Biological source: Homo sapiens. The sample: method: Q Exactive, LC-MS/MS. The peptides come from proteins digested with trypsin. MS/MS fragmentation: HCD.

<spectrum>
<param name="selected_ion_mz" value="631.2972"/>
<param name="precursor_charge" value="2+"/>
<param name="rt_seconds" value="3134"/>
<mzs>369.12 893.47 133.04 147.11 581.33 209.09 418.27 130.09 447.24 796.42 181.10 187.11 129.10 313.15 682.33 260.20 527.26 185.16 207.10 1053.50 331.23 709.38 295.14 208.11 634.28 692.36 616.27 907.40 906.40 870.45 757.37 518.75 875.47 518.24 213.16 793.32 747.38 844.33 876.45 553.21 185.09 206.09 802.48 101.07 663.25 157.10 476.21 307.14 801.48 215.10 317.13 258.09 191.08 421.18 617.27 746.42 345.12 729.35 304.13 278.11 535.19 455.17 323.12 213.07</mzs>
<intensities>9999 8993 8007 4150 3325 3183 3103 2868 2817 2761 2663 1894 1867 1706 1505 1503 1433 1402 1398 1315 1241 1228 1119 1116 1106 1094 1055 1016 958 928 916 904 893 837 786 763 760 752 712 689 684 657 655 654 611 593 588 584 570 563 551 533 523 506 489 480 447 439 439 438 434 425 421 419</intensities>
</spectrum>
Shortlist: {"(-17.03)-QPC(+57.02)PSQYSAIK": "firm"}
Matched intensity: 77%
Bond coverage: 9 of 10
Protein's organism: Homo sapiens
Precursor neutral mass: 1260.580 Da
Ions assigned: [(147.11, "y1"), (260.20, "y2"), (331.23, "y3"), (418.27, "y4"), (581.33, "y5"), (709.38, "y6"), (796.42, "y7"), (893.47, "y8"), (447.24, "y8++"), (1053.50, "y9"), (527.26, "y9++"), (209.09, "b2"), (369.12, "b3"), (553.21, "b5"), (844.33, "b7"), (129.10, "y1-H2O"), (130.09, "y1-NH3"), (692.36, "y6-NH3"), (875.47, "y8-H2O"), (876.45, "y8-NH3"), (518.24, "y9-H2O++"), (191.08, "b2-H2O"), (535.19, "b5-H2O"), (663.25, "b6-H2O"), (181.10, "a2"), (157.10, "internal PS-CO"), (185.09, "internal PS"), (258.09, "internal PC(+57.02)"), (295.14, "internal PSQ-H2O"), (313.15, "internal PSQ"), (345.12, "internal C(+57.02)PS"), (476.21, "internal PSQY"), (634.28, "internal PSQYSA"), (101.07, "imm(Q)"), (133.04, "imm(C(cam))"), (518.75, "y9-H2O++ 13C")]